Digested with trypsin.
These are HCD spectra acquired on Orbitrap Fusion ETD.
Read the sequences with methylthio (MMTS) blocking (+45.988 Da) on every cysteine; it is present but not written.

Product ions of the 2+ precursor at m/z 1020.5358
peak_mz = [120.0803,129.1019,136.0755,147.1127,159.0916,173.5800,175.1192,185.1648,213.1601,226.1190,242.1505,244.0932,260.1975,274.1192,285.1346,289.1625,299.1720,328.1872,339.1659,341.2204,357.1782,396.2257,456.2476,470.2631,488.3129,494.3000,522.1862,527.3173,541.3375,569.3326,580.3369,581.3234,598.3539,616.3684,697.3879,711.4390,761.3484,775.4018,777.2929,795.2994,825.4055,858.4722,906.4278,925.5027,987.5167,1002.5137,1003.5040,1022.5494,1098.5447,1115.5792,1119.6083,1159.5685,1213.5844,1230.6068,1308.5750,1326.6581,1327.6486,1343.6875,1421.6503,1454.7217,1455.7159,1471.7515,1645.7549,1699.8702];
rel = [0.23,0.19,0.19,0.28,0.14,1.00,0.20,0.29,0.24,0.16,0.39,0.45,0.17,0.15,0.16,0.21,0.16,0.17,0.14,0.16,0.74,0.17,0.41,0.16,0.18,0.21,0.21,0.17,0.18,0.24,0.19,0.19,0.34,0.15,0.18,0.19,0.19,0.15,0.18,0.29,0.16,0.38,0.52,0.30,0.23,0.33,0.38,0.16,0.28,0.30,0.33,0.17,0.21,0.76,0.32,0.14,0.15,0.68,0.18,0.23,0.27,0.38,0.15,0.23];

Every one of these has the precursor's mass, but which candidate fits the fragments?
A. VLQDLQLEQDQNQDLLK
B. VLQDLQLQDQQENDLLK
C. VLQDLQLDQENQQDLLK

C, sequence VLQDLQLDQENQQDLLK.

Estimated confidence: near certain, 99%
What each peak is: y1 147.11; y2 260.20; y4 488.31; y5 616.37; y7 858.47; y8 987.52; y9 1115.58; y10 1230.61; y11 1343.69; y12 1471.75; y14 1699.87; b2 213.16; b3 341.22; b4 456.25; b5 569.33; b6 697.39; b8 925.50; y1-H2O 129.10; y5-H2O 598.35; y9-NH3 1098.54; y10-NH3 1213.58; y11-NH3 1326.66; y12-NH3 1454.72; a2 185.16; a5 541.34; int. LQD 357.18; int. LQDL 470.26; y12-NH3 isotope 1455.72